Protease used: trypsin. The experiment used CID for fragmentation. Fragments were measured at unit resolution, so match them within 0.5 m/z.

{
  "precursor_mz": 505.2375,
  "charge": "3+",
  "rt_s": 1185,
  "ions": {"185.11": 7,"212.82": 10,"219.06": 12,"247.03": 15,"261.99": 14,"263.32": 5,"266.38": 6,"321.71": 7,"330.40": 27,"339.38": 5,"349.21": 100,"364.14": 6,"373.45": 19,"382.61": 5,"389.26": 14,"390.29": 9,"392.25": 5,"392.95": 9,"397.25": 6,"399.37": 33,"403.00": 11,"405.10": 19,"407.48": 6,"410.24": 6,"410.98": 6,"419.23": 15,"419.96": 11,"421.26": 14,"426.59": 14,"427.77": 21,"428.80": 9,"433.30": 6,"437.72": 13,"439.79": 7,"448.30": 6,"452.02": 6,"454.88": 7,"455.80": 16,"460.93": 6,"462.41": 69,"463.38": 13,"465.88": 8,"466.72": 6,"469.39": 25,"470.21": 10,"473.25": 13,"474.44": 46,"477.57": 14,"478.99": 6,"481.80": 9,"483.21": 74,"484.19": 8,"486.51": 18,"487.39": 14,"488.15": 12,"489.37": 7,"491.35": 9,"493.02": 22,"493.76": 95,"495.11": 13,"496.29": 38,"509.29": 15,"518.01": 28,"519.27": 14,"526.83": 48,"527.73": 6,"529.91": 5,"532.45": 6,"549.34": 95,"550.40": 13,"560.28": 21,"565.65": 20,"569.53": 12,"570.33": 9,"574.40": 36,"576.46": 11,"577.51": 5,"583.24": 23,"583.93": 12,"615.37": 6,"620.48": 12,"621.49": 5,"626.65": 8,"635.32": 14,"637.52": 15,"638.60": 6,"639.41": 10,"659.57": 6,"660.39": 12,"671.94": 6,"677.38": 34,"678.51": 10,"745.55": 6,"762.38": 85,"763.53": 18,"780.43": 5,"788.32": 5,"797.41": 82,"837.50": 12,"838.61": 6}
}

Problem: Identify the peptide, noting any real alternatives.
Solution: FAHYTGC[Carbamidomethyl]QSLSSR - 0.99

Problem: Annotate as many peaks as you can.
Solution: b2 = 219.06; y3 = 349.21; b7^2+ or y7^2+ = 419.23; y4 = 462.41; y4 iso1 = 463.38; b8-H2O^2+ = 474.44; b8^2+ = 483.21; b4 = 519.27; b9^2+ = 526.83; y5 = 549.34; y5 iso1 = 550.40; b10-H2O^2+ = 574.40; b10^2+ = 583.24; y6 or b6 = 677.38; y7 or b7 = 837.50

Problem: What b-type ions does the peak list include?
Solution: b2, b4, b8, b9 and b10.

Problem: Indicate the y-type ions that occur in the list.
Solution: y3, y4 and y5.

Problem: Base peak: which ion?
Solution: Peak at m/z 349.21, assigned y3: the last 3 residues (SSR), charge 1+.